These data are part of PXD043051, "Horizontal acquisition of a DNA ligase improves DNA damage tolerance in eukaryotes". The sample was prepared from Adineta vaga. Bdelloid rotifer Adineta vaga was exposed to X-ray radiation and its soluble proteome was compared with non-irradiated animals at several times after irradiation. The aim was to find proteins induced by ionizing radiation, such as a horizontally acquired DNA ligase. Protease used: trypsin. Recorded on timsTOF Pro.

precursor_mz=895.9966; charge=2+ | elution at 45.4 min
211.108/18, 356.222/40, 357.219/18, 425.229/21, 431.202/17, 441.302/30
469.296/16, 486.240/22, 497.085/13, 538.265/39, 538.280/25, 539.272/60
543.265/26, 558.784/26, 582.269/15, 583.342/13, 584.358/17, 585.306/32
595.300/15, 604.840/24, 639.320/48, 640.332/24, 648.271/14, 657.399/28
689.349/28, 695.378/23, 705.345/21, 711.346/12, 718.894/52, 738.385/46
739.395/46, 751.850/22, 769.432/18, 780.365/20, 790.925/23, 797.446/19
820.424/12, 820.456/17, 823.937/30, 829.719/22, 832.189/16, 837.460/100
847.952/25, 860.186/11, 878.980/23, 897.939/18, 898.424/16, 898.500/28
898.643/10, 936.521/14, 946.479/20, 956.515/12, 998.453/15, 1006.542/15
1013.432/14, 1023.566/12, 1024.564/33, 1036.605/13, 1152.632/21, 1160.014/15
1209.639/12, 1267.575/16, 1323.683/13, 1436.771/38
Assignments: 538.280 -> y4, 639.320 -> y5 +T, 738.385 -> y6 +V, 837.460 -> y7 +V, 936.521 -> y8 +V, 1023.566 -> y9 +S, 356.222 -> b3 +IIE, 469.296 -> b4 +I, 583.342 -> b5 +N, 820.424 -> y7-NH3, 1006.542 -> y9-NH3
Top candidate: IIEINGQSVVVTPHER [99%]
Chemical formula: C78H131N23O25; Monoisotopic mass: 1789.9686 Da; Explained intensity: 22%; Backbone bonds with an ion: 9 of 15; Neutral mass: 1789.979 Da